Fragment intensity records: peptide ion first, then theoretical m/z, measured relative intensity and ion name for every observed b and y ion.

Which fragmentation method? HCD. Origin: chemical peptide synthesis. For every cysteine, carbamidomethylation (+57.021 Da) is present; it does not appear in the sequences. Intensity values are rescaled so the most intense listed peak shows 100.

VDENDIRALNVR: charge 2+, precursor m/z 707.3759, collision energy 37
175.119	35	y1+
215.103	14	b2+
274.187	4	y2+
344.145	4	b3+
364.730	3	y6++
388.230	6	y3+
421.272	100	y7++
478.785	3	y8++
501.314	8	y4+
535.807	13	y9++
572.352	26	y5+
573.215	5	b5+
600.328	62	y10++
657.842	4	y11++
842.400	4	b7+
913.437	3	b8+
1026.521	3	b9+
1140.564	10	b10+
1239.633	2	b11+

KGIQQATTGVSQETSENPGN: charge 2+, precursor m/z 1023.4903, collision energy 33
133.061	4	y1+
190.082	8	y2+
287.135	100	y3+
299.208	2	b3+
401.178	13	y4+
427.266	1	b4+
492.777	3	b10++
555.325	3	b5+
626.362	6	b6+
664.844	4	b13++
715.368	1	b14++
727.410	6	b7+
828.457	5	b8+
885.479	3	b9+
984.547	16	b10+
1071.579	4	b11+
1199.638	3	b12+
1328.680	3	b13+
1429.728	1	b14+

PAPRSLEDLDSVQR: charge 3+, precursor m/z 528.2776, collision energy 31
169.097	17	b2+
175.119	4	y1+
303.178	4	y2+
376.208	3	b7++
402.246	4	y3+
433.722	16	b8++
489.278	22	y4+
547.777	4	b10++
604.305	27	y5+
622.367	1	b6+
707.868	100	y12++
717.389	8	y6+
743.386	31	y13++
751.410	3	b7+
832.416	7	y7+
866.437	13	b8+
979.521	1	b9+

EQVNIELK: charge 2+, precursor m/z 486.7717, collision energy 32
147.113	75	y1+
258.108	22	b2+
260.197	82	y2+
357.177	22	b3+
358.221	4	y6++
389.239	44	y3+
422.250	1	y7++
502.324	56	y4+
616.366	100	y5+
715.435	89	y6+

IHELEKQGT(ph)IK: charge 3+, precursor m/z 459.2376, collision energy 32
147.113	71	y1+
251.150	100	b2+
260.197	28	y2+
313.649	2	y5++
377.697	3	y6++
380.193	77	b3+
439.740	5	b7++
493.277	29	b4+
498.232	12	y4+
563.281	7	y9++
622.320	33	b5+
631.811	17	y10++
754.386	4	y6+
883.428	4	y7+

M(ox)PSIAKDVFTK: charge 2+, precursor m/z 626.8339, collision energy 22
147.113	25	y1+
245.095	36	b2+
248.160	33	y2+
332.127	11	b3+
395.229	11	y3+
445.212	11	b4+
494.297	58	y4+
504.790	100	y9++
516.249	14	b5+
553.316	19	y10++
553.781	17	b10++
609.324	36	y5+
644.344	6	b6+
737.419	17	y6+
759.371	42	b7+
808.456	53	y7+
858.439	11	b8+
921.540	19	y8+
1005.507	17	b9+
1008.572	25	y9+
1105.625	8	y10+
1106.555	17	b10+

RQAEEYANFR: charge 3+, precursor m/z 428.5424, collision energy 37
175.119	45	y1+
285.167	30	b2+
322.187	30	y2+
356.204	50	b3+
436.230	61	y3+
485.247	75	b4+
507.267	100	y4+
614.289	95	b5+
670.331	34	y5+
777.353	9	b6+
799.373	9	y6+

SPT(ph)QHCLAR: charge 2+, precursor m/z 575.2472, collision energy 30
175.119	29	y1+
185.092	25	b2+
246.156	12	y2+
328.668	26	y5++
359.240	10	y3+
366.106	8	b3+
392.698	16	y6++
519.271	63	y4+
531.731	20	y8++
631.224	7	b5+
656.330	100	y5+
784.388	73	y6+
791.254	4	b6+
975.375	5	b8+

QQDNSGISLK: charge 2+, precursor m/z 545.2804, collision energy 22
147.113	32	y1+
257.124	16	b2+
260.197	20	y2+
347.229	100	y3+
372.151	2	b3+
417.222	4	y8++
460.313	11	y4+
481.251	5	y9++
517.334	50	y5+
604.366	47	y6+
718.409	20	y7+
743.332	2	b7+
833.436	57	y8+
943.448	2	b9+
961.495	3	y9+

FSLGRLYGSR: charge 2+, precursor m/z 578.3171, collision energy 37
175.119	100	y1+
235.108	71	b2+
262.151	8	y2+
319.172	36	y3+
348.192	2	b3+
376.214	8	y6++
404.725	16	y7++
461.267	25	y8++
482.236	52	y4+
504.783	25	y9++
561.314	43	b5+
595.320	87	y5+
674.398	11	b6+
808.442	5	y7+
837.462	13	b7+
894.483	18	b8+
921.526	3	y8+
981.515	25	b9+
1008.559	3	y9+

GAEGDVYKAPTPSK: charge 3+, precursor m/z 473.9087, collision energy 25
129.066	23	b2+
147.113	2	y1+
258.108	2	b3+
265.153	3	y5++
331.198	10	y3+
364.719	2	y7++
432.245	1	y4+
446.250	4	y8++
495.785	5	y9++
529.298	8	y5+
553.298	4	y10++
581.809	49	y11++
600.335	8	y6+
646.330	100	y12++
681.849	1	y13++
728.430	5	y7+
891.493	5	y8+

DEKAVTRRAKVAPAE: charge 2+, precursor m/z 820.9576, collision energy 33
219.098	2	y2+
316.150	27	y3+
387.187	10	y4+
444.209	4	b4+
543.277	2	b5+
578.333	6	b10++
627.867	7	b11++
634.875	4	y12++
663.386	17	b12++
685.388	3	y7+
698.923	48	y13++
711.912	2	b13++
747.431	13	b14++
763.444	100	y14++
841.489	5	y8+
956.527	3	b8+
1027.564	2	b9+

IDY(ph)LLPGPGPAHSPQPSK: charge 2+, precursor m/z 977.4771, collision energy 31
147.113	2	y1+
229.118	1	b2+
331.198	13	y3+
472.148	52	b3+
551.786	4	y11++
556.309	6	y5+
580.296	2	y12++
585.232	50	b4+
628.823	27	y13++
643.341	5	y6+
685.365	5	y14++
698.316	8	b5+
780.400	4	y7+
948.490	5	y9+
1102.564	11	y11+
1159.585	10	y12+
1256.638	100	y13+
1369.722	4	y14+
1623.757	2	b15+

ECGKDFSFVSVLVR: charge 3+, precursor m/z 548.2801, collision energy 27
175.119	4	y1+
274.187	6	y2+
287.190	2	y5++
290.081	2	b2+
336.724	3	y6++
387.271	24	y3+
486.200	4	b8++
486.340	19	y4+
535.734	1	b9++
573.372	100	y5+
579.250	1	b10++
672.440	24	y6+
677.380	5	y12++
737.292	1	b6+
757.395	1	y13++
819.509	5	y7+
824.324	4	b7+
906.541	1	y8+
971.393	9	b8+